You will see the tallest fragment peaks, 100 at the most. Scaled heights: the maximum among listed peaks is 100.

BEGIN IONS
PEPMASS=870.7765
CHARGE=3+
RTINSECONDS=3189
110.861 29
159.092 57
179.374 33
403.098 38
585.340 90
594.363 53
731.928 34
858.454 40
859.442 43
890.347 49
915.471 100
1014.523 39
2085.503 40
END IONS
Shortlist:
* APNVLVLPGDFGWDDVGSWPALER (prob. 0.60)
Annotation: 159.092 [imm. W], 585.340 [y(5)], 594.363 [b(6)], 858.454 [y(7)], 915.471 [y(8)], 1014.523 [y(9)]

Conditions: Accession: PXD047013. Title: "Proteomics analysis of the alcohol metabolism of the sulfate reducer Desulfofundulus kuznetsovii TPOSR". The specimen is from Desulfofundulus sp. TPOSR. Conditions of this sample: strain: TPOSR (DSM 110707); genome: GCF_011393055.1; material: cells; treatment: lactate (20 mM) as electron donor; time: mid-exponential phase. Enzymatic digestion was performed using trypsin. Fragment spectra were generated by HCD and measured on Orbitrap Exploris 480.